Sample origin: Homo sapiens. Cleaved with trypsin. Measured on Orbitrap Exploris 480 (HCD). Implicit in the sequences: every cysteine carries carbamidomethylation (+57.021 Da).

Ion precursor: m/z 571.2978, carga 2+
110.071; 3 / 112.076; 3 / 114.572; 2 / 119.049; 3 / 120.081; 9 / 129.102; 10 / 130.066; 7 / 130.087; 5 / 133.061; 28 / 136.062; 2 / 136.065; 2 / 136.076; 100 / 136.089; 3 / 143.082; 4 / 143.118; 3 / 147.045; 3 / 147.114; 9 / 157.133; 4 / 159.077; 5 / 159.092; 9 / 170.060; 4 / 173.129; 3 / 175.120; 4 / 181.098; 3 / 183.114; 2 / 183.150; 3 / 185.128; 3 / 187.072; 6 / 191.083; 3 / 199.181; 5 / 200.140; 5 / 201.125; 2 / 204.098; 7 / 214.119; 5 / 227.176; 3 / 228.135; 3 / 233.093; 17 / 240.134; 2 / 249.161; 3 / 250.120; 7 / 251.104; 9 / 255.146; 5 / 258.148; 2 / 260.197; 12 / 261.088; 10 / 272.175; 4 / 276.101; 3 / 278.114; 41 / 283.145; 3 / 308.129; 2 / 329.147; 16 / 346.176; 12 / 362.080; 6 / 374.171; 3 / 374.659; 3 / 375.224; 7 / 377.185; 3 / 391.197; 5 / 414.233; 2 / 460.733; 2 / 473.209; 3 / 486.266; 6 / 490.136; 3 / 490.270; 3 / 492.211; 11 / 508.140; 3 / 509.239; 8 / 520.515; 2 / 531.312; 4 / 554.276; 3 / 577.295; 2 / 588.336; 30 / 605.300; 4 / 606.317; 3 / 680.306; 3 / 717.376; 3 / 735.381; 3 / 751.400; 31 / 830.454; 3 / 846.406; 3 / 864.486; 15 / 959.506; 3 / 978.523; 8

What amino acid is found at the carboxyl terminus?
The residue is lysine (K).

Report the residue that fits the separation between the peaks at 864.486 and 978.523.
The observed gap, 114.037, agrees with the residue mass of asparagine (N), 114.043.

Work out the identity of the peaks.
{"136.076": "imm(Y)", "278.114": "b2", "751.400": "y6", "588.336": "y5", "329.147": "internal GK(fo)D", "864.486": "y7", "260.197": "y2", "492.211": "internal YGK(fo)D", "129.102": "y1-H2O", "261.088": "b2-NH3", "147.114": "y1", "978.523": "y8", "375.224": "y3", "250.120": "a2", "391.197": "b3", "200.140": "internal NL-CO", "214.119": "internal GK(fo)", "130.087": "y1-NH3", "531.312": "y4", "490.270": "internal LYGK(fo)", "228.135": "internal NL", "374.171": "b3-NH3", "377.185": "internal YGK(fo)"}

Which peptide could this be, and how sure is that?
YNLYGK(fo)DIK - highly likely, 90%

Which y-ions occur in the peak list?
y1, y2, y3, y4, y5, y6, y7 and y8.

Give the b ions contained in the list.
b2 and b3.

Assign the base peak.
Assignment for m/z 136.076: imm(Y), i.e. the immonium ion of tyrosine.